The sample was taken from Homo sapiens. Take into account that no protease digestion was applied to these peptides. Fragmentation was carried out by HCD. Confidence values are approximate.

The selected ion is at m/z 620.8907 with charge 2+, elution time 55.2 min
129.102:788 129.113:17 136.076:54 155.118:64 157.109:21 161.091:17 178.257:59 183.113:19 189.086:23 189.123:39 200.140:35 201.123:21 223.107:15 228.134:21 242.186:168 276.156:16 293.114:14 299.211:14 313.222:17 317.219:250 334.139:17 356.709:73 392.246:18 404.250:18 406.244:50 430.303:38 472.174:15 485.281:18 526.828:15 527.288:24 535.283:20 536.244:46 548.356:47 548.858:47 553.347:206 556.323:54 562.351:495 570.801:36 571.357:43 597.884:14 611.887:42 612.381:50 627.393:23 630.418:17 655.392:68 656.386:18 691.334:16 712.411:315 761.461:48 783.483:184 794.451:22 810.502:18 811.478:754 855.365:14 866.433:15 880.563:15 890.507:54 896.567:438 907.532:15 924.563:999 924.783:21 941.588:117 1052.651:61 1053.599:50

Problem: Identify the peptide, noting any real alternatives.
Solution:
1. RQTVAVGVIKAV	high

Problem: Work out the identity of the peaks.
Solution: a(1) at 129.113, int. TV-H2O at 183.113, y(2) at 189.123, int. KA at 200.140, int. TV at 201.123, int. AVG at 228.134, int. IK at 242.186, y(3)-H2O at 299.211, int. IKA at 313.222, y(3) at 317.219, b(7)(2+) at 356.709, b(8)(2+) at 406.244, y(4) at 430.303, b(4) at 485.281, b(10)(2+) at 526.828, b(11)-H2O(2+) at 553.347, b(5) at 556.323, b(11)(2+) at 562.351, p-H2O(2+) at 611.887, p-NH3(2+) at 612.381, a(6) at 627.393, b(6) at 655.392, b(7) at 712.411, a(8) at 783.483, b(8)-NH3 at 794.451, b(8) at 811.478, a(9) at 896.567, b(9)-NH3 at 907.532, b(9) at 924.563, b(10) at 1052.651

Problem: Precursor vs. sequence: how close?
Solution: The calculated m/z equals 620.8904; accordingly, the error equals +0.4 ppm.

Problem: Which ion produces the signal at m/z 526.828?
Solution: You are looking at b(10)(2+) at m/z 526.828, which corresponds to the first 10 residues (RQTVAVGVIK), charge 2+.